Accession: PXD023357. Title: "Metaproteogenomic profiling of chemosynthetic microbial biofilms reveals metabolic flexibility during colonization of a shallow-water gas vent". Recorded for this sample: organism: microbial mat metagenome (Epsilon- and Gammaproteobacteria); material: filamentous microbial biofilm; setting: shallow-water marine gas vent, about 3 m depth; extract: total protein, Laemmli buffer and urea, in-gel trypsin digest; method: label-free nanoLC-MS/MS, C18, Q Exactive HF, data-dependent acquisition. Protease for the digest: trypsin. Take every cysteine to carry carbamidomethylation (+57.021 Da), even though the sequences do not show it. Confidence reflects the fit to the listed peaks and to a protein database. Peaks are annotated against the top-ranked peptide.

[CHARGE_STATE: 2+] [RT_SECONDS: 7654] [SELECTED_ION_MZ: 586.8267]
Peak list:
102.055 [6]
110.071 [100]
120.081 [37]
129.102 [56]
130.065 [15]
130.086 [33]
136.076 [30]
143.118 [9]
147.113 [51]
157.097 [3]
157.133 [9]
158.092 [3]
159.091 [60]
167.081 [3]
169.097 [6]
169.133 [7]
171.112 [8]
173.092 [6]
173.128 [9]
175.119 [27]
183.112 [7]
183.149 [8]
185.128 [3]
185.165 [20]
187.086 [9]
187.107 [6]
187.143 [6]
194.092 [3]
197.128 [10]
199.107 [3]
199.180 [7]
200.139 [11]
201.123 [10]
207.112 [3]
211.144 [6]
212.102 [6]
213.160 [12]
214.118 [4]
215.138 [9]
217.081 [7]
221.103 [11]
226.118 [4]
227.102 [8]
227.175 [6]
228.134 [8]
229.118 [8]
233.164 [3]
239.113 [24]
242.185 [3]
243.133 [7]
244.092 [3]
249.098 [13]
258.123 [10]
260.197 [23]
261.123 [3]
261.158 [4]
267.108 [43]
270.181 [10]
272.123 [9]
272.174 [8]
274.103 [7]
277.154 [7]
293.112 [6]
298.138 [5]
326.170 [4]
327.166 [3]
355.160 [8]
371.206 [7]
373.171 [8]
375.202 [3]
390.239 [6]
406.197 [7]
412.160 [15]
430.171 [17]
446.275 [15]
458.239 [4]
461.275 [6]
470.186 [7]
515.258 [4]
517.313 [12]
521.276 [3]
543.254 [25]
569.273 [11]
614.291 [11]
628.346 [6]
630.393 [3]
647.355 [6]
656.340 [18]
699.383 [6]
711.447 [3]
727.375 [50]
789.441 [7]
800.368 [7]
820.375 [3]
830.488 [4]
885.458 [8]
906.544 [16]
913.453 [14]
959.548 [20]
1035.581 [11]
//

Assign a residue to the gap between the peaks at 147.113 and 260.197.
The gap equals 113.084 and corresponds to leucine or isoleucine (L/I), which has a residue mass of 113.084.

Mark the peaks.
y(1) (147.113) | y(2) (260.197) | y(3) (446.275) | y(4) (517.313) | y(5) (630.393) | y(7) (906.544) | y(8) (1035.581) | b(2) (267.108) | b(3) (430.171) | b(4) (543.254) | b(5) (656.340) | b(6) (727.375) | b(7) (913.453) | y(1)-H2O (129.102) | y(1)-NH3 (130.086) | y(2)-H2O (242.185) | b(2)-H2O (249.098) | b(3)-H2O (412.160) | a(2) (239.113) | a(4) (515.258) | a(5) (628.346) | a(6) (699.383) | a(7) (885.458) | int(IA-CO) (157.133) | int(IA) (185.128) | int(LI-CO) (199.180) | int(LI) (227.175) | int(AW) (258.123) | int(YL) (277.154) | int(EY) (293.112) | int(IAW) (371.206) | int(YLI) (390.239) | int(EYL) (406.197) | int(YLIA) (461.275) | E immonium (102.055) | H immonium (110.071) | Y immonium (136.076) | W immonium (159.091)

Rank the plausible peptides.
HEYLIAWIK, probability 99%

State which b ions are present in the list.
b2, b3, b4, b5, b6 and b7.

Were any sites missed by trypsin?
Missed sites: 0.

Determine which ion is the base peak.
Peak at m/z 110.071, assigned H immonium: the immonium ion of histidine.

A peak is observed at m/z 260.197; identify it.
m/z 260.197 is labelled y(2), which refers to the last 2 residues (IK), charge 1+.